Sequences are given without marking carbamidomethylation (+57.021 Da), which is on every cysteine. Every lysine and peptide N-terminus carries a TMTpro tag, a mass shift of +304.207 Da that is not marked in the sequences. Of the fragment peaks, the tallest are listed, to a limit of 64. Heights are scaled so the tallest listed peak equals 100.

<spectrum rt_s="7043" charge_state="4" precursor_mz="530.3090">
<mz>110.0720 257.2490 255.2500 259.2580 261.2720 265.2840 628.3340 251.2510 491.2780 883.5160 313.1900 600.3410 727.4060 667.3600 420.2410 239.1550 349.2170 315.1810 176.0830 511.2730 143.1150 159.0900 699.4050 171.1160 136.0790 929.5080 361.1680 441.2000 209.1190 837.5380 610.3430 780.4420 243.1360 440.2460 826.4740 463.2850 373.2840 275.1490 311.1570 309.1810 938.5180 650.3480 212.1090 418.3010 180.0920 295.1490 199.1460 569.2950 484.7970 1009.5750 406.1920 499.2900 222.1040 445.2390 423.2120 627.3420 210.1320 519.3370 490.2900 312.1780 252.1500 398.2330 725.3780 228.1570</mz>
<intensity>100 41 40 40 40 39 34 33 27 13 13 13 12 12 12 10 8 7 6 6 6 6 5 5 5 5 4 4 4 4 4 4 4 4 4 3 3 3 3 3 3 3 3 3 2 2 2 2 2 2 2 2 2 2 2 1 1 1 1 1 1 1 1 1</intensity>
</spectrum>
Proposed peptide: DAHVVGLLAGTLGVAQHR (prob. 99%)
Modifications: only the fixed ones
Precursor mass error: +1.8 ppm
Residues whose order the peaks leave open: G6-A9, G10-T11, A15-Q16, H17-R18
Marked peaks: {"imm. H": 110.0720, "b3": 628.3340, "b2": 491.2780, "a3": 600.3410, "b4": 727.4060, "y6": 667.3600, "b1": 420.2410, "y4": 511.2730, "y5": 610.3430, "y7": 780.4420, "b5": 826.4740, "a2": 463.2850, "y9": 938.5180, "y3-NH3(2+)": 212.1090, "y2-NH3": 295.1490, "y3-NH3": 423.2120, "y2": 312.1780}

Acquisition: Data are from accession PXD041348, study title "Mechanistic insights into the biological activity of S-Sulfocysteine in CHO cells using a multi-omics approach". The sample material stems from Cricetulus griseus. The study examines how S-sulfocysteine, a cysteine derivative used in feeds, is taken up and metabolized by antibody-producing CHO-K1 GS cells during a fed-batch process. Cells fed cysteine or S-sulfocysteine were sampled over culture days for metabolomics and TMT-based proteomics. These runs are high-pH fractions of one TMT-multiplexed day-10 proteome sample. Digestion was done with trypsin. The measurements were made on timsTOF Pro.